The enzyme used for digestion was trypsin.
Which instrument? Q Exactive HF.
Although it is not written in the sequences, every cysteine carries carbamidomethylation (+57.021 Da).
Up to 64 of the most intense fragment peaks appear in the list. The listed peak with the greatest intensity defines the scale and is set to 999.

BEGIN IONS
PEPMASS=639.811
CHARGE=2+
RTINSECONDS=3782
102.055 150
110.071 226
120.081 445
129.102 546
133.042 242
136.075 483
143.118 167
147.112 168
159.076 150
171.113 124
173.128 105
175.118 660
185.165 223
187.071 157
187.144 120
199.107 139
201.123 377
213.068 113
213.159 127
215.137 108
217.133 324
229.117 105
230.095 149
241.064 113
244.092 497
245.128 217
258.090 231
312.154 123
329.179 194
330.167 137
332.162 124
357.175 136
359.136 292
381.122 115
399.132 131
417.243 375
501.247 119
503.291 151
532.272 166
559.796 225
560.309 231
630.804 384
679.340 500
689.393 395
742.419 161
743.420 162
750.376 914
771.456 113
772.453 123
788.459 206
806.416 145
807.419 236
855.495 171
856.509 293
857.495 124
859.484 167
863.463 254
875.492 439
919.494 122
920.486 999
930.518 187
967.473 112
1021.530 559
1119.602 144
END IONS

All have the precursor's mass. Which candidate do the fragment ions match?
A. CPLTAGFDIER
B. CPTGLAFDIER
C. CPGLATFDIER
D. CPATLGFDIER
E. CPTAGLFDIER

CPTGLAFDIER, option B. Per candidate, the matched b and y ions number 7 for A, 11 for B, 7 for C, 7 for D and 9 for E.

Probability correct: 99%
Identified fragments: 102.06: imm. E, 120.08: imm. F, 133.04: a1, 143.12: GL-CO internal, 159.08: TG internal, 171.11: GL internal, 175.12: y1, 199.11: PT internal, 201.12: DI-CO internal, 229.12: DI internal, 230.10: a2, 258.09: b2, 359.14: b3, 417.24: y3, 532.27: y4, 559.80: y10^2+, 630.80: prec-H2O^2+, 679.34: y5, 750.38: y6, 863.46: y7, 920.49: y8, 1021.53: y9